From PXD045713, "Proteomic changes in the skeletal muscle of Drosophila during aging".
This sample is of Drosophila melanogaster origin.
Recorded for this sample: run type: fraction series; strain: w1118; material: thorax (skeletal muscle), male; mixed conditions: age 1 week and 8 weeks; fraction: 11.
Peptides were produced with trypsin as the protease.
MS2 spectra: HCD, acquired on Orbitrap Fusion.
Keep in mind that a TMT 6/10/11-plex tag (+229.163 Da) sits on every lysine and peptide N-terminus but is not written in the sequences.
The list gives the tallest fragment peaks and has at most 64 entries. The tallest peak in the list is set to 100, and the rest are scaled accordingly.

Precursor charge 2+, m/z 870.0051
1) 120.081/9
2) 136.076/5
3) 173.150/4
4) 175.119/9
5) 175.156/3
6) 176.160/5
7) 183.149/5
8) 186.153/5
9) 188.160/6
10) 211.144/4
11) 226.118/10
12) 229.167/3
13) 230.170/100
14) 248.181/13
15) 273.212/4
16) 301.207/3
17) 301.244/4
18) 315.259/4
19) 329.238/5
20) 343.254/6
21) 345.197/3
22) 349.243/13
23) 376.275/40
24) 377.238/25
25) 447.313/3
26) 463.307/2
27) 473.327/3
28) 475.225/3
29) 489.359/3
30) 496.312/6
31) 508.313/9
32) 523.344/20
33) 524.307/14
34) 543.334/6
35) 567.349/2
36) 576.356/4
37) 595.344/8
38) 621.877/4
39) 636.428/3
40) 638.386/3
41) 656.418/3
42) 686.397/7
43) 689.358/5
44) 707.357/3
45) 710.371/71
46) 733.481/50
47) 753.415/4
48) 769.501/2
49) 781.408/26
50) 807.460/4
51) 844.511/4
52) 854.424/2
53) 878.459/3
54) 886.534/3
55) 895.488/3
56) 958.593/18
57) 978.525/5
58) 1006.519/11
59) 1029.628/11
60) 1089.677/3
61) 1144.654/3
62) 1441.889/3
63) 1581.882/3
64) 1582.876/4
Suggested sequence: FFADAPQPLFK
ID confidence: fairly high, 90%
Next best: n/a
Modifications: only the fixed ones
Molecular formula: C80[13C]8H129N15[15N]2O19
Error: +5.6 ppm
Intensity explained: 74%
Backbone bonds with an ion: 10 of 10
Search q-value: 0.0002
Species: Drosophila melanogaster
Observed mass: 1737.996 Da
Residues the ladder does not order: none
Marked peaks: 376.28 is y1 | 523.34 is y2 | 636.43 is y3 | 733.48 is y4 | 958.59 is y6 | 1029.63 is y7 | 1144.65 is y8 | 377.24 is b1 | 524.31 is b2 | 595.34 is b3 | 710.37 is b4 | 781.41 is b5 | 878.46 is b6 | 1006.52 is b7 | 844.51 is y5-17 | 349.24 is a1 | 496.31 is a2 | 567.35 is a3 | 753.42 is a5 | 978.53 is a7 | 183.15 is internal PL-28 | 211.14 is internal PL | 226.12 is internal PQ | 120.08 is immonium F | 230.17 is intact tag